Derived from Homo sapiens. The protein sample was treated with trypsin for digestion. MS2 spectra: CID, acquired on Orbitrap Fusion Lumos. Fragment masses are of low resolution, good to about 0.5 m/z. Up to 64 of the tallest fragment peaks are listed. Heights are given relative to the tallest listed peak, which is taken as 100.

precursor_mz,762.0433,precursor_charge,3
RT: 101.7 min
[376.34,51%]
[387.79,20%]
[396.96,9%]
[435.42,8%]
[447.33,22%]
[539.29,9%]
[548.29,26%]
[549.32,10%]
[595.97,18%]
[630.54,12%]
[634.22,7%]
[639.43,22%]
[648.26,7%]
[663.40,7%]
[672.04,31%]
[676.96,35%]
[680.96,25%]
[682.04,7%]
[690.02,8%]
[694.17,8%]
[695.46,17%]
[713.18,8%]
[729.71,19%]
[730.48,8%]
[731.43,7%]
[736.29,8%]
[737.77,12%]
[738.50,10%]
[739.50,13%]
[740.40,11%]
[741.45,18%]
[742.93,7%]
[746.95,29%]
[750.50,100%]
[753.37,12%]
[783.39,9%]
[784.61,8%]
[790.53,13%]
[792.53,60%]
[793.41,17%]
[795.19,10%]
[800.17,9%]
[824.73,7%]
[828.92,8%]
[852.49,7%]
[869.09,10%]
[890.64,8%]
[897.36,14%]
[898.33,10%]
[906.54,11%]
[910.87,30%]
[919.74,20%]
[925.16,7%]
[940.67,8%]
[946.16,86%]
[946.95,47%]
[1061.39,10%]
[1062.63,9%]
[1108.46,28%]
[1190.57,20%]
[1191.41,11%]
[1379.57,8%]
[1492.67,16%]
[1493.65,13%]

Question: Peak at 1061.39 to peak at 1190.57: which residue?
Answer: Spacing 129.18 -> glutamate (E), residue mass 129.04.

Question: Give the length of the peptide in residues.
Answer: The peptide has 15 residues.

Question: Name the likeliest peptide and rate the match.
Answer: [TMT6plex]-QDYFDYESTNPFTAK[TMT6plex]
How sure: almost certain

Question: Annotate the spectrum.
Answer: 376.34 -> y1 +K[TMT6plex] | 447.33 -> y2 +A | 695.46 -> y4 +FT | 792.53 -> y5 +P | 396.96 -> y5^2 | 906.54 -> y6 +N | 694.17 -> y10^2 | 783.39 -> b4 | 1061.39 -> b6 +DY | 1190.57 -> b7 +E | 595.97 -> b7^2 | 639.43 -> b8^2 +S | 690.02 -> b9^2 +T | 1492.67 -> b10 +N | 746.95 -> b10^2 | 869.09 -> b12^2 +PF | 919.74 -> b13^2 +T | 630.54 -> b8-H2O^2 | 680.96 -> b9-H2O^2 | 946.16 -> b14-H2O^2 | 548.29 -> y3 or y8^2 | 793.41 -> y5 iso1 | 1191.41 -> b7 iso1 | 1493.65 -> b10 iso1

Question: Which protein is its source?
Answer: Rab11 family-interacting protein 2 (RAB11FIP2, Q7L804), residues 397 to 411.